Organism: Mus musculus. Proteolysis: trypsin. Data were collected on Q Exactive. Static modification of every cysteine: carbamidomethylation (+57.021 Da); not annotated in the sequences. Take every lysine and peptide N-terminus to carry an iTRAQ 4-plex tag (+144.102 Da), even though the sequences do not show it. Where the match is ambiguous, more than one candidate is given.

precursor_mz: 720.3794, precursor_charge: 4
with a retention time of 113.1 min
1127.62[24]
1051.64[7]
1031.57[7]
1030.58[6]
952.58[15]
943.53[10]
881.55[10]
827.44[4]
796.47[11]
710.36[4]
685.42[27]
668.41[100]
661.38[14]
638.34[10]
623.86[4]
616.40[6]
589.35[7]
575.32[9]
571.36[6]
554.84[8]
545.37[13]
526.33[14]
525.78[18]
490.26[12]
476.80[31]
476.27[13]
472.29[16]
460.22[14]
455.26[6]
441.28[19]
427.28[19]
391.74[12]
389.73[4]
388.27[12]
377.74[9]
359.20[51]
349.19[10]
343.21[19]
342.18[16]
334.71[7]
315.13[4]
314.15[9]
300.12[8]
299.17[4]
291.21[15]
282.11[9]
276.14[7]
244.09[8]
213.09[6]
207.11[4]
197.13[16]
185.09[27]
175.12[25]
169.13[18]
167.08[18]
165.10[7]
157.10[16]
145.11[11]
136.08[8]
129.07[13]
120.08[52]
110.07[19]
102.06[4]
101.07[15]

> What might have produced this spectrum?
GAKAS(ph)PVAVGSSGAGADPSFQPVLPSR
Chance of being right: 90%

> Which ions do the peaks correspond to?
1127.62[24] y10
1051.64[7] b9-H3PO4
1031.57[7] ?
1030.58[6] y9
952.58[15] b8-H3PO4
943.53[10] y8
881.55[10] b7-H3PO4
827.44[4] b17-H3PO4 2+
796.47[11] y7
710.36[4] b13-H2O 2+
685.42[27] b5-H3PO4
668.41[100] y6
661.38[14] ?
638.34[10] b11-H2O 2+
623.86[4] ?
616.40[6] b4
589.35[7] ?
575.32[9] b9 2+
571.36[6] y5
554.84[8] b10-H3PO4 2+
545.37[13] b3
526.33[14] b9-H3PO4 2+
525.78[18] b8 2+
490.26[12] b7 2+
476.80[31] b8-H3PO4 2+
476.27[13] ?
472.29[16] y4
460.22[14] PSFQ internal
455.26[6] y4-NH3
441.28[19] b7-H3PO4 2+
427.28[19] ?
391.74[12] b6-H3PO4 2+
389.73[4] y7-H2O 2+
388.27[12] ?
377.74[9] ?
359.20[51] y3
349.19[10] ?
343.21[19] b5-H3PO4 2+
342.18[16] y3-NH3
334.71[7] y6 2+
315.13[4] AGAD internal
314.15[9] ?
300.12[8] DPS internal
299.17[4] ?
291.21[15] ?
282.11[9] DPS-H2O internal
276.14[7] FQ internal
244.09[8] GAD internal
213.09[6] DP internal
207.11[4] ?
197.13[16] PV internal
185.09[27] PS internal
175.12[25] y1
169.13[18] PV-CO internal
167.08[18] PS-H2O internal
165.10[7] ?
157.10[16] VG internal
145.11[11] intact tag
136.08[8] ?
129.07[13] GA internal
120.08[52] immonium F
110.07[19] ?
102.06[4] ?
101.07[15] immonium Q

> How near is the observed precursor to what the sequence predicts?
Calc. m/z 720.3730, error +8.9 ppm.

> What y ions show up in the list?
y1, y3, y4, y5, y6, y7, y8, y9 and y10.

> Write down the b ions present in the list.
b3, b4, b7, b8 and b9.

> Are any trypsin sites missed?
Missed cleavage count: 1; located after K3.